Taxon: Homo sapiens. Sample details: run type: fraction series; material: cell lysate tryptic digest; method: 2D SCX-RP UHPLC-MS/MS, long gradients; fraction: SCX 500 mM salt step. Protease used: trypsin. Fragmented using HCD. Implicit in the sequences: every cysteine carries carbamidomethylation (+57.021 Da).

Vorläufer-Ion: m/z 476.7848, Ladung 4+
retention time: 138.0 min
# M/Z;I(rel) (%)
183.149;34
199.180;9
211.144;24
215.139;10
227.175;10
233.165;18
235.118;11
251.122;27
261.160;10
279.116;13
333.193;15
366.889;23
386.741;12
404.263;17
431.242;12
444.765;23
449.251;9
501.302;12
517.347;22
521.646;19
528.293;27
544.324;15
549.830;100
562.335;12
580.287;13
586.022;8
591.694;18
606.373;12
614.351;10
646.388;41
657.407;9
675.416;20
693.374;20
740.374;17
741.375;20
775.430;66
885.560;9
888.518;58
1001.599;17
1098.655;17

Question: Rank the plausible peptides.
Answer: MPLHTIIPLLQ[Deamidated]ELTKR [99%]

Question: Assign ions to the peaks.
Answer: int PL-CO at 183.15; int II-CO at 199.18; int PL at 211.14; int TI at 215.14; int II at 227.18; y9+++ at 366.89; y3+ at 404.26; y7++ at 444.77; int PLHT at 449.25; y8++ at 501.30; y4+ at 517.35; y13+++ at 521.65; y9++ at 549.83; int PLHTI at 562.34; b5+ at 580.29; y15+++ at 591.69; y10++ at 606.37; y5+ at 646.39; int PLHTII at 675.42; b6+ at 693.37; y6+ at 775.43; y7+ at 888.52; y8+ at 1001.60; y9+ at 1098.66

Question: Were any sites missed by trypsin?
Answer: 1 found, after K15.